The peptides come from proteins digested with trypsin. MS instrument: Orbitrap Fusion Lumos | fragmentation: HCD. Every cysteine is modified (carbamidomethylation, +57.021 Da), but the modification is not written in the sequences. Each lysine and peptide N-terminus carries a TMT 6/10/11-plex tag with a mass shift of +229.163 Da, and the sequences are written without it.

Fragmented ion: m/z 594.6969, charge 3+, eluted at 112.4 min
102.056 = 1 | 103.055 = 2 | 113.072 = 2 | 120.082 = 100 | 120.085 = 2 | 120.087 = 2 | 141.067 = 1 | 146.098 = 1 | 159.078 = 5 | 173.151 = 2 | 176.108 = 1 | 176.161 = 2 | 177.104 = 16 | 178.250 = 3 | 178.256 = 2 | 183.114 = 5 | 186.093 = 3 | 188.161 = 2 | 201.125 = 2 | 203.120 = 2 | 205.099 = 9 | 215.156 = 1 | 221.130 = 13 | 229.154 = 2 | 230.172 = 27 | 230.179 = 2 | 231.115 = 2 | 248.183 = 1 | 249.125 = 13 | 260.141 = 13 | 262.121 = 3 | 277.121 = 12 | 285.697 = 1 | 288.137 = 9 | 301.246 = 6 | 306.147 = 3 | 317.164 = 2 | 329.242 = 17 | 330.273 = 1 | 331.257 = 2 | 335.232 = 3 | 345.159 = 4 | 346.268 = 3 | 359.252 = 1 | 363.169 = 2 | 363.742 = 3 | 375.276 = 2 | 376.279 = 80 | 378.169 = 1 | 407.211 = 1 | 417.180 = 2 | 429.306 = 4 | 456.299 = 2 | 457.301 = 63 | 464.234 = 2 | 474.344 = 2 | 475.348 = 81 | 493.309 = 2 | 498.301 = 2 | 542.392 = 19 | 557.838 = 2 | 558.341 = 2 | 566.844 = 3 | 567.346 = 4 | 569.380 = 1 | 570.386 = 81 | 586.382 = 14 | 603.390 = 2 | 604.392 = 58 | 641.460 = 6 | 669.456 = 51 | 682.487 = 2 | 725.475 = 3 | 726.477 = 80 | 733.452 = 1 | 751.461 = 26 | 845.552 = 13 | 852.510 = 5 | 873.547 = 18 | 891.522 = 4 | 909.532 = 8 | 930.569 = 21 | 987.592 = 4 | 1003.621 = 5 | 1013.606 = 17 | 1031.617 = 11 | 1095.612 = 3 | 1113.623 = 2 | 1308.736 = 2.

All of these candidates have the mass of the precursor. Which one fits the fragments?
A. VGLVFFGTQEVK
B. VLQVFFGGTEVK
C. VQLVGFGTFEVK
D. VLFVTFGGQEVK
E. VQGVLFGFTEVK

Answer: C
Match counts for b and y ions: 4 for A, 7 for B, 15 for C, 4 for D and 10 for E.

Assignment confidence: very high, 99%
Peaks accounted for:
120.082 imm F
570.386 b_3
475.348 y_2
726.477 b_5
376.279 y_1
457.301 b_2
604.392 y_3
669.456 b_4
230.172 cleaved tag
751.461 y_4
930.569 b_7
542.392 a_3
873.547 b_6
329.242 b_1
1013.606 b_8-H2O
177.104 int. GF-CO
586.382 y_3-H2O
249.125 int. TF
221.130 int. TF-CO
845.552 a_6
277.121 int. FE
1031.617 b_8
288.137 int. FGT-H2O
205.099 int. GF
909.532 y_6
301.246 a_1
641.460 a_4
1003.621 a_8
159.078 int. GT
852.510 y_5
891.522 y_6-H2O
429.306 a_2
1095.612 y_8-H2O
262.121 int. GFG
306.147 int. FGT
1113.623 y_8
363.169 int. GFGT
231.115 int. TF-H2O
733.452 y_4-H2O
102.056 imm E
359.252 y_1-NH3
378.169 int. TFE
141.067 int. GT-H2O